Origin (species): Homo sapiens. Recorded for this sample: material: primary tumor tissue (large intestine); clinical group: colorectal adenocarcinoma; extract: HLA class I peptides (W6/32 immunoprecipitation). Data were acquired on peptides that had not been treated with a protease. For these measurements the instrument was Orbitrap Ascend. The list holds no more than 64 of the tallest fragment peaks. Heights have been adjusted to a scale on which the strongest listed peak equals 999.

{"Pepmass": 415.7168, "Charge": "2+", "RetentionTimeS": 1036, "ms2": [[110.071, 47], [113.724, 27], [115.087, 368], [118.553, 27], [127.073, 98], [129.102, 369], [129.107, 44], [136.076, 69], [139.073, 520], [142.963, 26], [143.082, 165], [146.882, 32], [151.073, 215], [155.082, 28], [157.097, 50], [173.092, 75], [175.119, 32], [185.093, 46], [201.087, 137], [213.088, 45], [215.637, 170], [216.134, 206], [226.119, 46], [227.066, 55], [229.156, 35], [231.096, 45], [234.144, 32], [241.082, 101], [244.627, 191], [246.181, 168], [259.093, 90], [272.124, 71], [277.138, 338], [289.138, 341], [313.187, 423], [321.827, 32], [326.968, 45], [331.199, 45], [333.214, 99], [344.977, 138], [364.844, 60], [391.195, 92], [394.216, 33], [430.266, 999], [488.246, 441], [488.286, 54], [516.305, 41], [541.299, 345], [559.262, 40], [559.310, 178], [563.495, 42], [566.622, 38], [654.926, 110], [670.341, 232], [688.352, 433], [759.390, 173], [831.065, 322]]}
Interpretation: AAEEPSKV (confidence 99%)
Modified residues: none; Formula: C35H59N9O14; Calculated mass: 829.4181 Da; Precursor error: +1.1 ppm; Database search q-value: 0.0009; From protein: Myristoylated alanine-rich C-kinase substrate (MARCKS, P29966); Location: 257-264
Fragment matches: a2 at 115.087, b2 at 143.082, y4^2 at 215.637, y2-NH3 at 229.156, y2 at 246.181, b3 at 272.124, internal PSK at 313.187, y3 at 333.214, y4 at 430.266, y5-H2O at 541.299, y5 at 559.310, y6-H2O at 670.341, y6 at 688.352, y7 at 759.390